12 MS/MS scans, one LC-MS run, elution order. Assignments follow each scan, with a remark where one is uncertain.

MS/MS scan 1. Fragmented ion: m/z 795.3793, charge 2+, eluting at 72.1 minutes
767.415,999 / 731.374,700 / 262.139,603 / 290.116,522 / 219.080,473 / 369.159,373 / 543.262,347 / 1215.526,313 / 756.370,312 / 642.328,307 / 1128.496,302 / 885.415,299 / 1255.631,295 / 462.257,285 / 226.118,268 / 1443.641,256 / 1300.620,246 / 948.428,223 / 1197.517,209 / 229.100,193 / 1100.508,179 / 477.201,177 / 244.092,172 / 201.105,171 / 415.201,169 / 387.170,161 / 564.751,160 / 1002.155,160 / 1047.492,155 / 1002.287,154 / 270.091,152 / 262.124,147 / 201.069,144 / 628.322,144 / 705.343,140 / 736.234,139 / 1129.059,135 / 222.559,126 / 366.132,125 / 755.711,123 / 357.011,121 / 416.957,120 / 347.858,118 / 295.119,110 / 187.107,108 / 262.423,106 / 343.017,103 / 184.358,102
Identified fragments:
y2: 262.14
b5: 543.26
b11: 1215.53
b7: 756.37
b6: 642.33
b10: 1128.50
b8: 885.42
y4: 462.26
b13: 1443.64
y8: 948.43
b11-H2O: 1197.52
b2-H2O: 229.10
a10: 1100.51
b4: 415.20
y9: 1047.49
y6: 705.34
First choice: M[Oxidation]VS[Dehydrated]VQVNENESIDK [low]

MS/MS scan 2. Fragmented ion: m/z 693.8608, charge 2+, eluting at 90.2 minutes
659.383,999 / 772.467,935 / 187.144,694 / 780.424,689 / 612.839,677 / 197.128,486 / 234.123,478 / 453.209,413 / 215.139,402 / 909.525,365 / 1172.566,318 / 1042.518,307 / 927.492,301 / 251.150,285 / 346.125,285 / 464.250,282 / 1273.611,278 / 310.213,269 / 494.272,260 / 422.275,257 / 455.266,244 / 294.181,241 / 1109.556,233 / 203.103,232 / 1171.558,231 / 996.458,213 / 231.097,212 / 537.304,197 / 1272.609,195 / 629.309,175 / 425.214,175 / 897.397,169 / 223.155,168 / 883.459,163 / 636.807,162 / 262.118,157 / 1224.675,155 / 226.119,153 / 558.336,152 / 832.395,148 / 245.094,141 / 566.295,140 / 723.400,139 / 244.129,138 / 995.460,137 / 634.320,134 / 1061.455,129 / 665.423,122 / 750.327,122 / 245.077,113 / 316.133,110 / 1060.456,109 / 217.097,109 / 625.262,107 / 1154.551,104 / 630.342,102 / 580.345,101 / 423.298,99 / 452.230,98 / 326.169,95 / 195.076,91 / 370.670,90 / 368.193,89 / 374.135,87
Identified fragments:
a2: 187.14
y7: 780.42
b2-H2O: 197.13
b2: 215.14
y10+i: 1172.57
y9: 1042.52
y8: 927.49
int(TED): 346.13
y8(2+): 464.25
y11+i: 1273.61
y3: 422.28
y2: 294.18
y10: 1171.56
y4: 537.30
y11: 1272.61
y11(2+): 636.81
int(GSV-H2O): 226.12
y6: 723.40
int(GSV): 244.13
b7: 750.33
b3-H2O: 326.17
First choice: ITEDFGSVDKFK selected as M+1 [high]
Share of listed intensity explained: 39%
Order not shown by the fragments: F11-K12

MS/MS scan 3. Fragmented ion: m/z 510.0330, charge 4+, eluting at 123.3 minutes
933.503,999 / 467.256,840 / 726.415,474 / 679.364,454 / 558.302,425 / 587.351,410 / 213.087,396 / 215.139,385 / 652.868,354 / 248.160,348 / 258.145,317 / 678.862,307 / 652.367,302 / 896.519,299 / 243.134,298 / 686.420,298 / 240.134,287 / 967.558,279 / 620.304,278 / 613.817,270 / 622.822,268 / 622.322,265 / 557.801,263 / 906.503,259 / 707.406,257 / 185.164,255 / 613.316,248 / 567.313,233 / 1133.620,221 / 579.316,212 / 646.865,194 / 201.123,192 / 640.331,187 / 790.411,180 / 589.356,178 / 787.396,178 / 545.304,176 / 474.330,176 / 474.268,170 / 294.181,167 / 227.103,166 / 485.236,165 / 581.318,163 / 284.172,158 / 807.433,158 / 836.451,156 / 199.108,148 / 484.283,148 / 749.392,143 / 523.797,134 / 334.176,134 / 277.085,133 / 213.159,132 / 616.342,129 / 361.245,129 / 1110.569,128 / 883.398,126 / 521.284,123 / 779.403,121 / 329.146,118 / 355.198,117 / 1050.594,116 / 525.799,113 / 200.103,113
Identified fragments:
y8: 933.50
y8(2+): 467.26
y12(2+)+i: 652.87
int(GIS): 258.15
y12(2+): 652.37
int(GIS-H2O): 240.13
b5: 620.30
y6: 707.41
y10(2+): 567.31
y10: 1133.62
y5: 579.32
int(PEKGEV): 640.33
b7: 790.41
y2: 294.18
y7: 836.45
y9(2+): 523.80
int(AQE): 329.15
int(PEK): 355.20
First choice: YKAQELGISLPEKGEVFK selected as M+1 [very high]
Share of listed intensity explained: 34%
Order not shown by the fragments: Y1-E5, G14-V16, F17-K18

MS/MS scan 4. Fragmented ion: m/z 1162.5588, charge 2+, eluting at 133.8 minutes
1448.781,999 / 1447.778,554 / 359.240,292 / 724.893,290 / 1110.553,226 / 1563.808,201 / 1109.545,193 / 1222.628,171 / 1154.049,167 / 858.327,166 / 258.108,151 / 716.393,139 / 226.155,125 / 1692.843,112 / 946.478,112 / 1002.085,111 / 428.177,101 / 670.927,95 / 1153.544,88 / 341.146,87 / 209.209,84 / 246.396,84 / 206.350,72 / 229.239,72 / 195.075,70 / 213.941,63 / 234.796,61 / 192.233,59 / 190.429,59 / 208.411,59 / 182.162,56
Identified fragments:
y12+i: 1448.78
y12: 1447.78
y3: 359.24
y9+i: 1110.55
y9: 1109.55
y10: 1222.63
prec-NH3(2+)+i: 1154.05
b7-H2O: 858.33
b2: 258.11
y6: 716.39
int(PK): 226.16
y8: 946.48
b4-H2O: 428.18
prec-NH3(2+): 1153.54
b3-H2O: 341.15
First choice: QETSWEDPKLYTEELDIAR selected as M+1 [high]
Share of listed intensity explained: 70%
Order not shown by the fragments: Q1-E2, T3-D7, P8-K9, T12-E13, E14-D16, I17-R19

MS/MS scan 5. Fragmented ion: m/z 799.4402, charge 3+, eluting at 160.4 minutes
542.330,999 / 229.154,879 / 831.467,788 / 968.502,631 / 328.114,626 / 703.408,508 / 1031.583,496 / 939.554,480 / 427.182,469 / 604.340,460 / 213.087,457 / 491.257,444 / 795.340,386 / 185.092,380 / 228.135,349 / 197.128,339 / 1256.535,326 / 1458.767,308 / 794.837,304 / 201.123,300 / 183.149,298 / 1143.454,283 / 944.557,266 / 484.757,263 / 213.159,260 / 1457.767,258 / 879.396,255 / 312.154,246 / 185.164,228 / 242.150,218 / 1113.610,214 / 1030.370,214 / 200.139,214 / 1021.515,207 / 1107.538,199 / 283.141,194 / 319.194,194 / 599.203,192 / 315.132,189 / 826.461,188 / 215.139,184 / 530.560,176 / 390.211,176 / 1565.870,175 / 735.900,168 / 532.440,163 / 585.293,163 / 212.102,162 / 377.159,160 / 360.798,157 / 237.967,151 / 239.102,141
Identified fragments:
y7: 831.47
int(PDD): 328.11
y6: 703.41
y9: 1031.58
b8: 939.55
int(PDDV): 427.18
y5: 604.34
y4: 491.26
y13+i: 1458.77
y8: 944.56
y13: 1457.77
y10-NH3: 1113.61
y18(2+): 1021.52
b7: 826.46
y3: 390.21
b14: 1565.87
First choice: KLIEN[Deamidated]NLIPDDVSIQVLTQSR [low]; KLIENN[Deamidated]LIPDDVSIQVLTQSR [low]
Same sequence; the site is what is uncertain.

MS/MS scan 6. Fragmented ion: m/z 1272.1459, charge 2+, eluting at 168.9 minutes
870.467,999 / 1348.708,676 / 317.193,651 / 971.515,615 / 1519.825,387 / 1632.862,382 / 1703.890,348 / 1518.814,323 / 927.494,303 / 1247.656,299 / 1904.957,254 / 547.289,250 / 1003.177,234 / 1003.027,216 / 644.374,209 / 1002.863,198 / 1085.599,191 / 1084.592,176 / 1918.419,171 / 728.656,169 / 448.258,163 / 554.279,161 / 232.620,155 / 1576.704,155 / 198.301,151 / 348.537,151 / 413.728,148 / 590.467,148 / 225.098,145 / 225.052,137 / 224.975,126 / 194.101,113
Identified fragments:
y8: 870.47
y12: 1348.71
y3: 317.19
y9: 971.52
y14+i: 1519.83
y15: 1632.86
y16: 1703.89
y14: 1518.81
y11: 1247.66
y6: 644.37
y10+i: 1085.60
y10: 1084.59
int(PEVLD): 554.28
First choice: GALYAYAEANGITYITPEVLDAAR selected as M+1 [high]
Share of listed intensity explained: 62%
Order not shown by the fragments: G1-E8, G11-I12, P17-E18, V19-D21, A22-R24

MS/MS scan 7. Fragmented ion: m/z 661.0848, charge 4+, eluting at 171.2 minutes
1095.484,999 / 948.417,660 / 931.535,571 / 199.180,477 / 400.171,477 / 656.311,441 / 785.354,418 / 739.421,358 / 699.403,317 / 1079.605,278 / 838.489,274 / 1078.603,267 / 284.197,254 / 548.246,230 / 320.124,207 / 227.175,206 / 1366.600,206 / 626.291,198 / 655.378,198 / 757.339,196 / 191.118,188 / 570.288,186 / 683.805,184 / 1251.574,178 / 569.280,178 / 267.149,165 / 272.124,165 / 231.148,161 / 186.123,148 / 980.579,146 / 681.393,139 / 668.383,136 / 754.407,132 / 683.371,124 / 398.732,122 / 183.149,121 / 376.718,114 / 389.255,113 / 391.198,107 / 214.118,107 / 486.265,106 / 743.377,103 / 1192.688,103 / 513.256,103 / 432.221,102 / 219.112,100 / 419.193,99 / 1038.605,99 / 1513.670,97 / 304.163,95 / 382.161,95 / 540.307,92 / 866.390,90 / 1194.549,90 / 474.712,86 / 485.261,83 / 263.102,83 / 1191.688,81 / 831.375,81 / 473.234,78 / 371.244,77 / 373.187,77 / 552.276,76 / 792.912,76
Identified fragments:
y8: 1095.48
y7: 948.42
a2: 199.18
y5: 656.31
y6: 785.35
b7: 699.40
b3: 284.20
y8(2+): 548.25
int(FDG): 320.12
b2: 227.18
y11: 1366.60
y10(2+): 626.29
y12(2+): 757.34
int(AF-CO): 191.12
y4+i: 570.29
y11(2+): 683.81
y10: 1251.57
y4: 569.28
int(DGV): 272.12
int(GK): 186.12
b10: 980.58
b7-H2O: 681.39
b8(2+): 398.73
y3: 432.22
int(AF): 219.11
int(FDGV): 419.19
y12: 1513.67
y2: 304.16
y14(2+): 866.39
y9: 1194.55
y7(2+): 474.71
int(FD): 263.10
First choice: LIGKGETPIAFFDGVFYESHQER selected as M+1 [very high]
Share of listed intensity explained: 59%
Order not shown by the fragments: K4-T7, E22-R23

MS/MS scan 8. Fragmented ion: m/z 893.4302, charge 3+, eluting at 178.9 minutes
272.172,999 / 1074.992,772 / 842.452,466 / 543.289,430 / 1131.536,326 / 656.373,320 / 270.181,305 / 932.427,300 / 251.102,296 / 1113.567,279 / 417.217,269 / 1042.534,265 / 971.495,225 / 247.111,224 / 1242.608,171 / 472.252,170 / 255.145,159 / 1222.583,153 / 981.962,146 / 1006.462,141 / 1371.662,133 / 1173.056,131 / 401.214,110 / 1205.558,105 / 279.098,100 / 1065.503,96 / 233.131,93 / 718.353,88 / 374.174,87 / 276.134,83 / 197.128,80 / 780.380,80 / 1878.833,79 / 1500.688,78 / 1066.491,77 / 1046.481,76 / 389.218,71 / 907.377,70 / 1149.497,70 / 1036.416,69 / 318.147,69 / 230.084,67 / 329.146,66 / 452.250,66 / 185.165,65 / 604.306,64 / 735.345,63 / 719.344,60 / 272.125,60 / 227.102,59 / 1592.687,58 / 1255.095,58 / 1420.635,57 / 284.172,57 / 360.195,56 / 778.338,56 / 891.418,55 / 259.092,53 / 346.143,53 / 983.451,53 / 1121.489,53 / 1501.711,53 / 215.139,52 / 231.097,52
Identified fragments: nothing assigned
First choice: not identified

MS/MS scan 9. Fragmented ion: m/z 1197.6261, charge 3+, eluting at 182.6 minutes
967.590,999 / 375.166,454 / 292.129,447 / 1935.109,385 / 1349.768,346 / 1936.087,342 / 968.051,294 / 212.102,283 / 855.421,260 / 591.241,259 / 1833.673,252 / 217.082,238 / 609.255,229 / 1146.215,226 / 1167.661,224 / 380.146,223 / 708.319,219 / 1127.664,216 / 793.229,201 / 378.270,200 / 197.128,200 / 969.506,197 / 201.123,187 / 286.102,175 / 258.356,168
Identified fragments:
y8: 967.59
y17: 1935.11
y17(2+): 968.05
b5-H2O: 591.24
b2: 217.08
b5: 609.26
b3: 380.15
b6: 708.32
First choice: TDYQTVYASQTGAVVAPMAGLHFTIPLLQQLQK selected as M+1 [low]; TDYQTVYASQ[Deamidated]TGAVVAPMAGLHFTIPLLQQLQK [very low]
The 1 Da shift has two readings: isotope or deamidation.

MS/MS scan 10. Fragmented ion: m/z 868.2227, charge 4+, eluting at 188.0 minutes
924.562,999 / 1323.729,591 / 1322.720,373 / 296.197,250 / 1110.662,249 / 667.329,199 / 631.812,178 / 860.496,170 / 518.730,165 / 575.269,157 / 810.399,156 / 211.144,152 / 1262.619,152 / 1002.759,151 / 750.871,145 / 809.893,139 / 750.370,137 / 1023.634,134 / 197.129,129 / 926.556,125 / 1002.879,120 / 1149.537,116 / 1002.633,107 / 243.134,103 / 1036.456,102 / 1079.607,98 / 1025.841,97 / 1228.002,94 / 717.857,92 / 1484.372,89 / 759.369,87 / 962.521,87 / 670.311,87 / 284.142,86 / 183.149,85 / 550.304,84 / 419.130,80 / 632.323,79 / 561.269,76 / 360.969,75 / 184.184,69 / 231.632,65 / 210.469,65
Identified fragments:
y8: 924.56
y10: 1110.66
b12(2+): 667.33
b11(2+): 631.81
y16-NH3(2+): 860.50
b9(2+): 518.73
b10(2+): 575.27
b15-H2O(2+)+i: 810.40
int(PL): 211.14
b11: 1262.62
b15-H2O(2+): 809.89
y9: 1023.63
int(VP): 197.13
b10: 1149.54
int(EI): 243.13
b9: 1036.46
b13(2+): 717.86
b14-H2O(2+): 759.37
int(PL-CO): 183.15
First choice: MTTVHEAHEIIATTTPLIEATVSVPLLQLQGR [high]
Share of listed intensity explained: 52%
Order not shown by the fragments: M1-E9, T14-V22, P25-R32

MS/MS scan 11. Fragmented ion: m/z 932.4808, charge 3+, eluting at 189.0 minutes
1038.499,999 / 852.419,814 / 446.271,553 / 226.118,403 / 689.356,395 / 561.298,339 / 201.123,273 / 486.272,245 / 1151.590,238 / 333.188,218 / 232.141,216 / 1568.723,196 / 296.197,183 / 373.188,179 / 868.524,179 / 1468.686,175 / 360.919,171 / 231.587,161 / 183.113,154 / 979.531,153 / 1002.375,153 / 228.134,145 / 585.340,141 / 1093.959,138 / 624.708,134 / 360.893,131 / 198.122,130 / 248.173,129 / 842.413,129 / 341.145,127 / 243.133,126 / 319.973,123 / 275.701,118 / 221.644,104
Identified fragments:
y8: 1038.50
y7: 852.42
y4: 446.27
int(PQ): 226.12
y6: 689.36
y5: 561.30
b2: 201.12
int(PQFL): 486.27
y9: 1151.59
y3: 333.19
y2: 232.14
y13: 1568.72
b3-H2O: 296.20
int(PQF): 373.19
b2-H2O: 183.11
int(PQ-CO): 198.12
int(LE): 243.13
First choice: VTLEPQFLSVLTNSDIWYQDITGR [high]
Share of listed intensity explained: 70%
Order not shown by the fragments: V1-T2, L3-L11, T12-D15, G23-R24

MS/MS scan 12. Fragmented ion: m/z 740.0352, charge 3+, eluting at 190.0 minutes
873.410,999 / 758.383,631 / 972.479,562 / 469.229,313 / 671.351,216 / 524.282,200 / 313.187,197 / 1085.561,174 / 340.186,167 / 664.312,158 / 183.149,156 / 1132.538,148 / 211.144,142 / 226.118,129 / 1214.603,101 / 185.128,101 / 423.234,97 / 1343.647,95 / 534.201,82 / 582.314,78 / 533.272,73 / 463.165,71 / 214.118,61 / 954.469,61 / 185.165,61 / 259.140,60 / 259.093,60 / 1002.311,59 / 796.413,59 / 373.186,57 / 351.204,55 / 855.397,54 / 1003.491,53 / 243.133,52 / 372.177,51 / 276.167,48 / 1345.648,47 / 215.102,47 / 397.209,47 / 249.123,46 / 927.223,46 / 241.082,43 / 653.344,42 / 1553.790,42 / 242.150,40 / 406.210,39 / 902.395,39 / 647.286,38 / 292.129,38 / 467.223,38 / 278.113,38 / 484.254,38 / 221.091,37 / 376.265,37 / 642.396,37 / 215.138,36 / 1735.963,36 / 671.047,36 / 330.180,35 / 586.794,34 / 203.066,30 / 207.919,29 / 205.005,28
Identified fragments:
y7: 873.41
y6: 758.38
y8: 972.48
int(PLEE): 469.23
y5: 671.35
y4: 524.28
b3: 313.19
y9: 1085.56
int(PLE): 340.19
b6: 664.31
int(PL-CO): 183.15
b10: 1132.54
int(PL): 211.14
y10: 1214.60
b2: 185.13
y3: 423.23
y11: 1343.65
int(PLEEL): 582.31
b5: 533.27
y8-H2O: 954.47
y2-NH3: 259.14
int(EE): 259.09
y7-H2O: 855.40
b9: 1003.49
int(LE): 243.13
int(LEE): 372.18
y2: 276.17
int(VD): 215.10
int(FT): 249.12
int(EE-H2O): 241.08
y5-H2O: 653.34
y13: 1553.79
int(LQ): 242.15
y3-NH3: 406.21
b6-NH3: 647.29
int(QY): 292.13
int(YG): 221.09
int(LE-CO): 215.14
int(DS): 203.07
First choice: ALQYGMPLEELVDSFTFTR selected as M+1 [very high]
Share of listed intensity explained: 82%
Order not shown by the fragments: A1-L2, Y4-G5, P7-L8, T18-R19

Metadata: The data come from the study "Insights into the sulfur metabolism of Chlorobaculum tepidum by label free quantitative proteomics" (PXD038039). The sample was sourced from Chlorobaculum tepidum TLS. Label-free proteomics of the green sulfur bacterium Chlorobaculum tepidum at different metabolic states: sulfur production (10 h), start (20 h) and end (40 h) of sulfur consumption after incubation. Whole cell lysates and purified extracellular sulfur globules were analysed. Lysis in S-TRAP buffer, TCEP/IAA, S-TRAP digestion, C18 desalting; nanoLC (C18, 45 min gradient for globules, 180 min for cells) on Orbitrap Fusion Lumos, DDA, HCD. The digest was prepared with trypsin. The fragments were produced by HCD.